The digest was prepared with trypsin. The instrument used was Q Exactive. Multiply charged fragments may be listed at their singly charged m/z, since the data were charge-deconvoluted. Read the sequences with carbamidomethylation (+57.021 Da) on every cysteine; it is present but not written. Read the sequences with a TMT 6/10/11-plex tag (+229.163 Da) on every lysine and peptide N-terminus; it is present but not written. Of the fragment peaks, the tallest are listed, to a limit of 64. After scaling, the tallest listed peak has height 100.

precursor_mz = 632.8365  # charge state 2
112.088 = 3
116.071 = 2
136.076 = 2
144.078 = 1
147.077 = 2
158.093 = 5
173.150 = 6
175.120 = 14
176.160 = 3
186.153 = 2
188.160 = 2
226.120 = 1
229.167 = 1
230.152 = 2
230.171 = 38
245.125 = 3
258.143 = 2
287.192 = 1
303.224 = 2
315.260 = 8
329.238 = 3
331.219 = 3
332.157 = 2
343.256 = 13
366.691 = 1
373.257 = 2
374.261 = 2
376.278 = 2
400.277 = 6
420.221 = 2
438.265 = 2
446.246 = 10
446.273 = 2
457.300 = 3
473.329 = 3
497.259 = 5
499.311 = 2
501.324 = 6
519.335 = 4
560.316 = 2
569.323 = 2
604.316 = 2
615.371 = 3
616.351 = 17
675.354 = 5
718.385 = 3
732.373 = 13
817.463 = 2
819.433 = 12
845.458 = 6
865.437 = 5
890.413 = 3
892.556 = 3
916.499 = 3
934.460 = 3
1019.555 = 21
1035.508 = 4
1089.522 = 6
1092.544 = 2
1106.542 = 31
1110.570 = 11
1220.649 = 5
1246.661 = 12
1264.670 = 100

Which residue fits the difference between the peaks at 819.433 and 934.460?
The distance between the peaks is 115.027, which fits the residue mass of aspartate (D), 115.027.

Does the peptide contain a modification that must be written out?
Negative.

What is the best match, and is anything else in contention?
{"TDTGAGIASSR": "99%"}

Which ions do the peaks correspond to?
1264.67 prec+
230.17 whole tag
175.12 y(1)+
732.37 b(6)+
819.43 y(9)+
446.25 b(2)+
845.46 b(7)+
158.09 y(1)-NH3+
675.35 b(5)+
112.09 R-NH3 immonium
916.50 b(8)+
245.13 y(2)-NH3+
718.39 y(8)+
331.22 b(1)+
934.46 y(10)+
817.46 a(7)+
303.22 a(1)+
332.16 y(3)-NH3+
420.22 y(4)+
604.32 b(4)+

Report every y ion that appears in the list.
y1, y4, y8, y9 and y10.

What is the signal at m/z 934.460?
m/z 934.460, ion y(10)+, the last 10 residues (DTGAGIASSR), charge 1+.

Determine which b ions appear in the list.
b1, b2, b4, b5, b6, b7 and b8.

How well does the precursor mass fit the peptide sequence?
Computed m/z 632.8384, giving -3.0 ppm error.